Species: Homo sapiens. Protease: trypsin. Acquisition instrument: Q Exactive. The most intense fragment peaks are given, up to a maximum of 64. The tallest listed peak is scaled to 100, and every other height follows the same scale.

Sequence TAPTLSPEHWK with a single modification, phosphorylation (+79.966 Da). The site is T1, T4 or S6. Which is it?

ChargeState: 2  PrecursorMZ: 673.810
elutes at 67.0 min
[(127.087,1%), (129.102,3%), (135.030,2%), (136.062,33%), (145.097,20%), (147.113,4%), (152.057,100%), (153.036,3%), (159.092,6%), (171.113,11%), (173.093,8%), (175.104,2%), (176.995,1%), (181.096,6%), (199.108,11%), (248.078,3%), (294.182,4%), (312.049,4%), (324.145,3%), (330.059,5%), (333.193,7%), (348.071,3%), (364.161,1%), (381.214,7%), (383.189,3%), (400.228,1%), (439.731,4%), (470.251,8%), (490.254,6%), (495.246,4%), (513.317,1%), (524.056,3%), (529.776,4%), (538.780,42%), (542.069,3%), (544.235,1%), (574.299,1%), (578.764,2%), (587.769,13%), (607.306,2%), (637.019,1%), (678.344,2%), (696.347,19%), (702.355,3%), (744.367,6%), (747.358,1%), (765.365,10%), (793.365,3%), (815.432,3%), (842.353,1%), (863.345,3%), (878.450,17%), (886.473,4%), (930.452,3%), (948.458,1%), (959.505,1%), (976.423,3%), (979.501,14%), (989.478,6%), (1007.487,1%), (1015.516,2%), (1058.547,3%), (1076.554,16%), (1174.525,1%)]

The modification is on S6: TAPTLS(ph)PEHWK. It is S6, and not T4, that fits y6 at 863.345 and y7 at 976.423. Fits S6, not T1: b2 at 173.093, y9++ at 587.769 and y6 at 863.345.

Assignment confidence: 0.99
Interpreted peaks: 147.113: y1, 333.193: y2, 470.251: y3, 696.347: y5, 863.345: y6, 976.423: y7, 1174.525: y9, 587.769: y9++, 173.093: b2, 129.102: y1-H2O, 765.365: y6-H3PO4, 383.189: y6-H3PO4++, 878.450: y7-H3PO4, 439.731: y7-H3PO4++, 979.501: y8-H3PO4, 490.254: y8-H3PO4++, 1076.554: y9-H3PO4, 538.780: y9-H3PO4++, 578.764: y9-H2O++, 574.299: y10-H3PO4++, 145.097: a2, 171.113: PT-CO internal, 181.096: PT-H2O internal, 199.108: PT internal, 324.145: HW internal, 364.161: PEH internal, 159.092: imm. W